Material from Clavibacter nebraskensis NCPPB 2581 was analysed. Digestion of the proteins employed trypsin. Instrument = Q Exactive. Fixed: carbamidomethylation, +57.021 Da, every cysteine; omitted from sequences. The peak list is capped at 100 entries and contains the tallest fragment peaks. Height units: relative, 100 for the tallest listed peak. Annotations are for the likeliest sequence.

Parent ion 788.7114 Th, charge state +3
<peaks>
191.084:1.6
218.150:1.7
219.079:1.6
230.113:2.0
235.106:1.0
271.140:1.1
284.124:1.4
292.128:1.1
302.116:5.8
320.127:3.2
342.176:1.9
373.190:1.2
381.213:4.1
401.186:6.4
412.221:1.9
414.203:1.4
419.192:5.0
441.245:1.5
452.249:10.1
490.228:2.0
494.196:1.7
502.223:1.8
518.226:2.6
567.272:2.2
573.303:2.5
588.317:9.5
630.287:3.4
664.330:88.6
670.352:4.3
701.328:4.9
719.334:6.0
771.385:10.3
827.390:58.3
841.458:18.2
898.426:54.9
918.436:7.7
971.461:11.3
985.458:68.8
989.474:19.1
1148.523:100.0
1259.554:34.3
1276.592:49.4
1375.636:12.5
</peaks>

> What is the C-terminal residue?
K (lysine).

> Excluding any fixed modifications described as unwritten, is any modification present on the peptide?
No, there is none to report.

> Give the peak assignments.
[(218.150, "y2 +AK"), (381.213, "y3 +Y"), (452.249, "y4 +A"), (567.272, "y5 +D"), (664.330, "y6 +P"), (827.390, "y7 +Y"), (414.203, "y7^2"), (898.426, "y8 +A"), (985.458, "y9 +S"), (1148.523, "y10 +Y"), (1276.592, "y11 +Q"), (1375.636, "y12 +V"), (219.079, "b2 +SM"), (320.127, "b3 +T"), (419.192, "b4 +V"), (719.334, "b7 +TQA"), (918.436, "b9 +AQ"), (989.474, "b10 +A"), (1259.554, "y11-NH3"), (302.116, "b3-H2O"), (401.186, "b4-H2O"), (630.287, "b6-H2O"), (701.328, "b7-H2O"), (971.461, "b10-H2O"), (191.084, "a2"), (292.128, "a3"), (230.113, "TQ internal"), (235.106, "AY internal"), (271.140, "QAA internal"), (284.124, "PDA internal"), (342.176, "AAQA internal"), (518.226, "PDAYA internal")]

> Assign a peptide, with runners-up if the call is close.
SMTVTQAAQAVQYSAYPDAYAK
Reliability: 0.99

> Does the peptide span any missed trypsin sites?
Missed sites: 0.

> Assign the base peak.
The m/z 1148.523 peak is y10, meaning the last 10 residues (YSAYPDAYAK), charge 1+.

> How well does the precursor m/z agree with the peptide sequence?
With a calculated m/z of 788.7107, the error comes to +0.8 ppm.

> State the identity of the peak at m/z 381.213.
m/z 381.213 represents y3, namely the last 3 residues (YAK), charge 1+.